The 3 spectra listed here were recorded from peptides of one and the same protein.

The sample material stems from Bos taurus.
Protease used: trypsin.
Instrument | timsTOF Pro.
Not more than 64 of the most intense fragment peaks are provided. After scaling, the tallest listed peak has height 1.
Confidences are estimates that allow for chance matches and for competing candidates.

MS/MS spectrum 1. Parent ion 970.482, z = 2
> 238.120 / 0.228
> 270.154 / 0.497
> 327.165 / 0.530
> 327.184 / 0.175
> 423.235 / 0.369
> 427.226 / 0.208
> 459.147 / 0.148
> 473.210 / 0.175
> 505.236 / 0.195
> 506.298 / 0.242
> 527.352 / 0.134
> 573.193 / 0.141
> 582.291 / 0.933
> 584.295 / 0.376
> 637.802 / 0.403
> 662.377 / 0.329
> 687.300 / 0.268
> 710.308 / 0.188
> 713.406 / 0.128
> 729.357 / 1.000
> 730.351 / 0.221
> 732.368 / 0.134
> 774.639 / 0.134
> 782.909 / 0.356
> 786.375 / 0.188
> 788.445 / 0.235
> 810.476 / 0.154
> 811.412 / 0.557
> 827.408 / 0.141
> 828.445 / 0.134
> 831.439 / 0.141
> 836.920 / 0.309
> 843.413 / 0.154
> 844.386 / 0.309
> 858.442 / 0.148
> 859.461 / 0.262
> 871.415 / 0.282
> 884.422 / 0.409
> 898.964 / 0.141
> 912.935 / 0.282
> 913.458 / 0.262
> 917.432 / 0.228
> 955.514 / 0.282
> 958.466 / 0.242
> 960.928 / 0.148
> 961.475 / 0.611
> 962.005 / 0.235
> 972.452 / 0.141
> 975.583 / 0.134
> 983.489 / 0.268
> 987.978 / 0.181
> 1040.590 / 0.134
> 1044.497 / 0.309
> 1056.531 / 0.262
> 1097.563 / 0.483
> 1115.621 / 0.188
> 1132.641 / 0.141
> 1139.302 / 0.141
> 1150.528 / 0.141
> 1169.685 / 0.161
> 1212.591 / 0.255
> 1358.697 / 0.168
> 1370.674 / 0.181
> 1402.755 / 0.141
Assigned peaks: y4 (327.17); y7 +PSA (582.29); y8 +F (729.36); y9 +D (844.39); y11 +VL (1056.53); y14 +SNI (1370.67); b4 (473.21); b8 (884.42); b9 +V (983.49); b12 +LDF (1358.70); b18^2+ (912.94); b16-17^2+ (827.41); precursor-18^2+ (961.48)
Candidates, best first:
1. THFSPSNIVLDFPSAGPGP, 99%

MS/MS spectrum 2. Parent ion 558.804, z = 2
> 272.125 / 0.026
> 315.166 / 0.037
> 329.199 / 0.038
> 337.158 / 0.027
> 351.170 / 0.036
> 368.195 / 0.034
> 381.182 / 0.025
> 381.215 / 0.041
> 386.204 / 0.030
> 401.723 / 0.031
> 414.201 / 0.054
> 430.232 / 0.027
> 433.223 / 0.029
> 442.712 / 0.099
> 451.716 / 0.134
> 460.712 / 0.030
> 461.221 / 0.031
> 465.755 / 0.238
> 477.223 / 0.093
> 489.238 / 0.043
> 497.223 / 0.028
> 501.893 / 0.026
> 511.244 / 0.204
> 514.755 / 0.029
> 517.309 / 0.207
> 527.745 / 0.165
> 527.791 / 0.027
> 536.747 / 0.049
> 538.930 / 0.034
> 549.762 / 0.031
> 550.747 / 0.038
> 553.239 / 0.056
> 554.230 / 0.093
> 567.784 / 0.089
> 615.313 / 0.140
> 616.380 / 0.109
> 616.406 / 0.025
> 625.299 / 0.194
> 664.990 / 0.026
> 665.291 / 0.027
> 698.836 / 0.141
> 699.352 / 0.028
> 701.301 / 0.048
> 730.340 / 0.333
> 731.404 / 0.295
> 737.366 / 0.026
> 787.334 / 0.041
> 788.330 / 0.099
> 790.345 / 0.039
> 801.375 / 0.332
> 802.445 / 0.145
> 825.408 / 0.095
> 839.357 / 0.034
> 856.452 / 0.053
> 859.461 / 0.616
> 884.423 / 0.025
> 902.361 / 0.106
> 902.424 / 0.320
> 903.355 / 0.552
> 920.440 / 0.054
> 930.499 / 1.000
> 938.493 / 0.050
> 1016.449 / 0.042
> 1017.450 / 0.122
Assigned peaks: y4 (517.31); y5 +V (616.38); y6 +D (731.40); y7 +A (802.45); y7^2+ (401.72); y8 +G (859.46); y8^2+ (430.23); y9 +A (930.50); y9^2+ (465.76); b4 (315.17); b5 +A (386.20); b5-18 (368.20); int. ADVQ (414.20)
Candidates, best first:
1. SVAGADVQTLR, 99%

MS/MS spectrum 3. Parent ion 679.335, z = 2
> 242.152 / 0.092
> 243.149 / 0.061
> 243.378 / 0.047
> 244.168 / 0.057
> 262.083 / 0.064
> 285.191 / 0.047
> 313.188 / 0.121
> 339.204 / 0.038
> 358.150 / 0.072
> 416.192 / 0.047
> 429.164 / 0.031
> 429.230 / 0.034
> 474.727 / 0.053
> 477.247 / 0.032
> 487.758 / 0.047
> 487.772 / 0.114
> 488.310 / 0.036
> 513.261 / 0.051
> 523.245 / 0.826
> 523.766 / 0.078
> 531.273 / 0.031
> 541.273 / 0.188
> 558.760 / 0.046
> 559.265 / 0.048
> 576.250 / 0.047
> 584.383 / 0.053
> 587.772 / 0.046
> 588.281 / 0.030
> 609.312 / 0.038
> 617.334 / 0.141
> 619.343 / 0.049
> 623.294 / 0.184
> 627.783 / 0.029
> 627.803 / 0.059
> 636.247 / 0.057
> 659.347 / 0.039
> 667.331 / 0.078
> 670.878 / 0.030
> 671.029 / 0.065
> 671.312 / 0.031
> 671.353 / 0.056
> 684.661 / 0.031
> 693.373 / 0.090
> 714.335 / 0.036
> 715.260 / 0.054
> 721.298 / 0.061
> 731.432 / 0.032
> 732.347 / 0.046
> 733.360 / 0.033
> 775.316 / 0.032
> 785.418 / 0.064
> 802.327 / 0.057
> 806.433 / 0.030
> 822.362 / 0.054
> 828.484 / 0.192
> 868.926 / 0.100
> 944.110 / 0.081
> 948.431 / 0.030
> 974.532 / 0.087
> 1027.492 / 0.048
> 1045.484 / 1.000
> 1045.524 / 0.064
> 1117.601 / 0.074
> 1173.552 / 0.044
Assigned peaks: y2 +PK (244.17); y5 +PQ[Deamidated]F (617.33); y6 +D (732.35); y8 +SE (948.43); y8^2+ (474.73); y9 +P (1045.48); y9^2+ (523.25); y10^2+ +A (558.76); y11 +G (1173.55); b3 +LAG (242.15); b4 +A (313.19); y6-18 (714.34); y9-18 (1027.49); a4 (285.19); int. PSED (429.16); y10^2+ iso1 (559.27)
Candidates, best first:
1. LAGAPSEDPQ[Deamidated]FPK, 95%

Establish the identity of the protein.
Sulfhydryl oxidase (QSOX1, F1MM32).

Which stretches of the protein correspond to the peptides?
SVAGADVQTLR (138-148), LAGAPSEDPQFPK (489-501), THFSPSNIVLDFPSAGPGP (534-552).

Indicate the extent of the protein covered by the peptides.
That is 43 of 750 residues, so 6%.